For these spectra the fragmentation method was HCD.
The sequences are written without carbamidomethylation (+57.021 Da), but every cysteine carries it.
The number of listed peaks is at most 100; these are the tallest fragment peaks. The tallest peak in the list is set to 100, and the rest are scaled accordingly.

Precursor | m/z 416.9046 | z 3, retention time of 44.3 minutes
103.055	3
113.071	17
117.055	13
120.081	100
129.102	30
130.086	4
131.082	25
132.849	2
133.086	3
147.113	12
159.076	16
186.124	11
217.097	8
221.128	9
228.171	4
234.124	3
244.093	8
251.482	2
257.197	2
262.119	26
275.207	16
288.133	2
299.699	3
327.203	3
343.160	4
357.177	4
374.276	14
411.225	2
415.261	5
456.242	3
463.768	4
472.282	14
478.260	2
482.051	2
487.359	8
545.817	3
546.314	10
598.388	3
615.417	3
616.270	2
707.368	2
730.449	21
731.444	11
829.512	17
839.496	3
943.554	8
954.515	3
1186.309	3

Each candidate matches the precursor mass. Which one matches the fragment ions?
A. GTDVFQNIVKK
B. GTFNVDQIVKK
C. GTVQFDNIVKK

Answer: B

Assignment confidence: 0.99
Fragment ions: 120.08 is immonium F; 129.10 is y1-H2O; 130.09 is y1-NH3; 131.08 is a2; 147.11 is y1; 159.08 is b2; 228.17 is int. VK; 234.12 is int. FN-CO; 244.09 is int. DQ; 257.20 is y2-H2O; 262.12 is int. FN; 275.21 is y2; 288.13 is b3-H2O; 299.70 is y5-NH3²⁺; 343.16 is int. VDQ; 357.18 is int. DQI; 374.28 is y3; 411.23 is prec-NH3³⁺; 415.26 is y7²⁺; 456.24 is int. VDQI; 463.77 is y8-NH3²⁺; 472.28 is y8²⁺; 487.36 is y4; 545.82 is y9²⁺; 598.39 is y5-NH3; 615.42 is y5; 616.27 is b6-H2O; 730.45 is y6; 829.51 is y7; 943.55 is y8